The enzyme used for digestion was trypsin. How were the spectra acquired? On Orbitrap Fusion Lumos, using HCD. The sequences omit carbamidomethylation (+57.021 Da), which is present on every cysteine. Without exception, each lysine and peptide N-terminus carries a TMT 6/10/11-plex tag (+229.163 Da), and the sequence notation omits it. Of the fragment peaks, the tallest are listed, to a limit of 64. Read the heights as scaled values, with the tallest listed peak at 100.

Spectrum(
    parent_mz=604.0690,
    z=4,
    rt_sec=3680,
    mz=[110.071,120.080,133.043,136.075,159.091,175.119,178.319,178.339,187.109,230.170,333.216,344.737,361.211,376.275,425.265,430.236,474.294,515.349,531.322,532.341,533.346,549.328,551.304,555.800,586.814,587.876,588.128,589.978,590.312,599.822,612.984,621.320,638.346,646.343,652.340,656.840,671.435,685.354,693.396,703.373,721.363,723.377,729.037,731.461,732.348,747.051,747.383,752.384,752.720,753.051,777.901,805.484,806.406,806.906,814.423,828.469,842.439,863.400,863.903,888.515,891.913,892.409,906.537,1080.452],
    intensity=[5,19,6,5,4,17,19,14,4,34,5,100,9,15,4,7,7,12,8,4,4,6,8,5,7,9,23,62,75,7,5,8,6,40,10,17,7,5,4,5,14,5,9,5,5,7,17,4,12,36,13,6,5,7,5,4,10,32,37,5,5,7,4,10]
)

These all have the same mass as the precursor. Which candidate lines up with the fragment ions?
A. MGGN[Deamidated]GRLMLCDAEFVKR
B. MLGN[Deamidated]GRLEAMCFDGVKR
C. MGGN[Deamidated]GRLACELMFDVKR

Choose B, MLGN[Deamidated]GRLEAMCFDGVKR.

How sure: 0.99
What each peak is: 120.080 -> imm(F), 133.043 -> imm(C(cam)), 175.119 -> y(1), 230.170 -> cleaved tag, 333.216 -> a(1), 344.737 -> y(4)++, 361.211 -> b(1), 430.236 -> b(6)++, 474.294 -> b(2), 515.349 -> y(2)-NH3, 531.322 -> b(3), 551.304 -> b(8)++, 555.800 -> y(7)++, 586.814 -> b(9)++, 589.978 -> y(13)+++, 590.312 -> y(13)+++ isotope, 621.320 -> y(8)++, 646.343 -> b(4), 652.340 -> b(10)++, 656.840 -> y(9)++, 671.435 -> y(4)-NH3, 685.354 -> b(5)-H2O, 703.373 -> b(5), 721.363 -> y(10)++, 732.348 -> b(11)++, 747.051 -> b(16)+++, 747.383 -> b(16)+++ isotope, 777.901 -> y(11)++, 842.439 -> b(6)-NH3, 863.400 -> b(13)++, 863.903 -> b(13)++ isotope, 891.913 -> b(14)++, 892.409 -> b(14)++ isotope